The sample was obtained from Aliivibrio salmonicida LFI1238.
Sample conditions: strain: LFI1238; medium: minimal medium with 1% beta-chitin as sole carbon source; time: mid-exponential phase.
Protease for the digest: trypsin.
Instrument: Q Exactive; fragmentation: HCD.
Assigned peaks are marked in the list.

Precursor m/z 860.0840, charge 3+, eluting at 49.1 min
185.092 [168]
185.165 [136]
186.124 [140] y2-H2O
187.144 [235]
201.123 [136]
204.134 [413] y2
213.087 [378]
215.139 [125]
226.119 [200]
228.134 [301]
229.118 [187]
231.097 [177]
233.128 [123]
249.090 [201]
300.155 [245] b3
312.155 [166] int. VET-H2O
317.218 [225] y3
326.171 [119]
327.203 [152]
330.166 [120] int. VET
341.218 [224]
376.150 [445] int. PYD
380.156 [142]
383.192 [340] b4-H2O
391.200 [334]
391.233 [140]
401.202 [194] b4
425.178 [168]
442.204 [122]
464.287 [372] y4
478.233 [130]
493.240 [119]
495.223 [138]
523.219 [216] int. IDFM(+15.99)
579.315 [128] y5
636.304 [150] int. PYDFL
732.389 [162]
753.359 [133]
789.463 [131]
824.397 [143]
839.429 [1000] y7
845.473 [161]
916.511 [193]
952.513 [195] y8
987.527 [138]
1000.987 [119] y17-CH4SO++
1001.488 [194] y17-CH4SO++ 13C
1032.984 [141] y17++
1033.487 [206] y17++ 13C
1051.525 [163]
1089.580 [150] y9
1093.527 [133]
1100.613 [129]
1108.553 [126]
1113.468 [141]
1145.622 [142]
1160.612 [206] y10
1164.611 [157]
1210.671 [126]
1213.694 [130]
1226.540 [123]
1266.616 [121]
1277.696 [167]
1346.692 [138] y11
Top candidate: AVETIDFM(+15.99)TAHWAHLPYDFLGK
Estimated probability: 0.99
PTMs: oxidation on M8
Theoretical neutral mass: 2577.2362 Da
Error: -2.3 ppm
Share of listed intensity explained: 44%
Bond coverage: 12 of 21
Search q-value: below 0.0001
Observed mass: 2577.230 Da